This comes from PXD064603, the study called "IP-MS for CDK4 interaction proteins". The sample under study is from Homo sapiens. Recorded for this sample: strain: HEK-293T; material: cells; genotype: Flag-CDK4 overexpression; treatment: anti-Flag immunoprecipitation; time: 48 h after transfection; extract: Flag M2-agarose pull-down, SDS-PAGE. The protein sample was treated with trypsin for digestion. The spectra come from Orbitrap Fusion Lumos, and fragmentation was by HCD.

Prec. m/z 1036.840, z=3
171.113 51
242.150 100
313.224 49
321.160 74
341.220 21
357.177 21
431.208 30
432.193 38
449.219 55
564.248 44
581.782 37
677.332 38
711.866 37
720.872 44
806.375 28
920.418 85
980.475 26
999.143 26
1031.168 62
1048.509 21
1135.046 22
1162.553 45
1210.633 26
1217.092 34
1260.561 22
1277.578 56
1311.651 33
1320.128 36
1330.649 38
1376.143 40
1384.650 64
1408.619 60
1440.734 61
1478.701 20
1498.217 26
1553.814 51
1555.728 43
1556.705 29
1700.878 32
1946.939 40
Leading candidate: IGAVEEELNRVTELFMDNKNELDQC(pam)K
Est. probability: 75%
Not ruled out: other (25%)
Peaks accounted for:
171.11	b2
242.15	b3
313.22	a4
321.16	y2
341.22	b4
357.18	int(ELN)
431.21	y3-H2O
432.19	y3-NH3
449.22	y3
564.25	y4
581.78	y9++
677.33	y5
711.87	b13-H2O++
720.87	b13++
806.38	y6
920.42	y7
999.14	y25+++
1031.17	p-NH3+++
1048.51	y8
1162.55	y9
1210.63	b11
1260.56	y10-NH3
1277.58	y10
1320.13	y21++
1330.65	b23++
1376.14	y22-NH3++
1384.65	y22++
1408.62	y11
1440.73	b13
1498.22	y25++
1553.81	b14
1700.88	b15
1946.94	b17